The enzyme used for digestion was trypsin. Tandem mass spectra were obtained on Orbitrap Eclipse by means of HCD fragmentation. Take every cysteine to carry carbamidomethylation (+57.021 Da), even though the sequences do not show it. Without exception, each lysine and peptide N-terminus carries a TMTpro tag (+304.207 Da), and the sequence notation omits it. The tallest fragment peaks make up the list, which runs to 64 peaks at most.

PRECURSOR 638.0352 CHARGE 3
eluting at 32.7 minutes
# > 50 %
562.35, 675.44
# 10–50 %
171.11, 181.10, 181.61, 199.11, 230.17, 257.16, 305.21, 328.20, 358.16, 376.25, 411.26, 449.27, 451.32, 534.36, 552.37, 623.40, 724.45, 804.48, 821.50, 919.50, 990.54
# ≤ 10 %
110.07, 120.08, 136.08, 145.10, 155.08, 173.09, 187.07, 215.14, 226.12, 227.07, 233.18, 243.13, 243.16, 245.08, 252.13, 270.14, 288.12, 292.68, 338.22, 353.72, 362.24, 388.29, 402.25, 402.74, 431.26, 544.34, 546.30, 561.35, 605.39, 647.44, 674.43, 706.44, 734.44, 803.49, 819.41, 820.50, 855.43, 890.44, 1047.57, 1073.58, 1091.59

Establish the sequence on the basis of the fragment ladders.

The precursor m/z of 638.0352 at charge 3+ translates to a neutral mass of 1911.084 Da.

y series, C-terminal end first, starting from the mass of water plus a proton (19.018):
y1 451.32: +432.30 = K(+304.21)
y2 552.37: +101.05 = T
y3 623.40: +71.03 = A
y4 724.45: +101.05 = T
y5 821.50: +97.05 = P
Final y -> MH+: 1090.59 = an unread stretch

Start at 1.007 (a proton) and follow the b series from the N-terminus:
b1 362.24: +361.23 = G with the terminal +304.21
b2 449.27: +87.03 = S
b3 562.35: +113.08 = L/I
b4 675.44: +113.09 = L/I
b5 804.48: +129.04 = E
b6 919.50: +115.02 = D
b7 990.54: +71.04 = A
b8 1091.59: +101.05 = T

The matched sequence, GSILEDATPTATK, has a theoretical mass of 1911.081 Da. The masses do not tell L from I, so that choice is not read from the ladders.

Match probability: 99%
Annotation:
- y1, 451.32
- y2, 552.37
- y3, 623.40
- y4, 724.45
- y5, 821.50
- y5++, 411.26
- b1, 362.24
- b2, 449.27
- b3, 562.35
- b4, 675.44
- b5, 804.48
- b6, 919.50
- b7, 990.54
- b8, 1091.59
- y3-H2O, 605.39
- y4-H2O, 706.44
- y4-H2O++, 353.72
- y5-H2O, 803.49
- y5-H2O++, 402.25
- y5-NH3++, 402.74
- y8-NH3++, 546.30
- b2-H2O, 431.26
- b3-H2O, 544.34
- b8-H2O, 1073.58
- a3, 534.36
- a4, 647.44
- int. AT-CO, 145.10
- int. AT-H2O, 155.08
- int. TP-CO, 171.11
- int. AT, 173.09
- int. TP-H2O, 181.10
- int. DA, 187.07
- int. TP, 199.11
- int. LE-CO, 215.14
- int. ED-H2O, 227.07
- int. LE, 243.13
- int. ED, 245.08
- int. ATP-H2O, 252.13
- int. ATP, 270.14
- int. DAT, 288.12
- int. LED, 358.16
- cleaved tag, 305.21